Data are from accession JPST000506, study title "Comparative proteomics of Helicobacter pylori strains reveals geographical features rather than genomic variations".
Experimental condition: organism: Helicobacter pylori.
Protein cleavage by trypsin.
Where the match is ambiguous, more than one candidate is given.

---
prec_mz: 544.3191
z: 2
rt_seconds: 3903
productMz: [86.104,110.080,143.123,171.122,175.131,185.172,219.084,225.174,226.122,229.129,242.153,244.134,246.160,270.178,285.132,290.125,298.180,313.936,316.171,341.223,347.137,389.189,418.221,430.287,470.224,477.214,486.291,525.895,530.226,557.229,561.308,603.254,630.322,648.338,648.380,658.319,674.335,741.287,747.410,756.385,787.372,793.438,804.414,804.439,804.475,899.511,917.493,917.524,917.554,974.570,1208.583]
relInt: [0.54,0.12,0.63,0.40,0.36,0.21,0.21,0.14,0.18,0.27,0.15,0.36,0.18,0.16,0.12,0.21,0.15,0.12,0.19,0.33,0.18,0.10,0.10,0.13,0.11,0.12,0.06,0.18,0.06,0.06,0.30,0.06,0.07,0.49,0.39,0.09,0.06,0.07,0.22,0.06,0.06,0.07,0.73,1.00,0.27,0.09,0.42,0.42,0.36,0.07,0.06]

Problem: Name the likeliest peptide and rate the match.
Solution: {"AVLGVSMALAR": "confident"}

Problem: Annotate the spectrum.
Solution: 143.12: a2, 226.12: internal GVS-18, 229.13: y2-17, 244.13: internal GVS, 246.16: y2, 270.18: internal VLG, 316.17: y6-17(2+), 341.22: b4, 389.19: internal VSMA, 430.29: y4, 561.31: y5, 630.32: y6-18, 648.34: y6, 747.41: y7, 804.44: y8, 899.51: y9-18, 917.52: y9

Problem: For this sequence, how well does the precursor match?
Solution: The theoretical value, m/z 544.3183, yields a relative error of +1.6 ppm.

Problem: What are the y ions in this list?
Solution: y2, y4, y5, y6, y7, y8 and y9.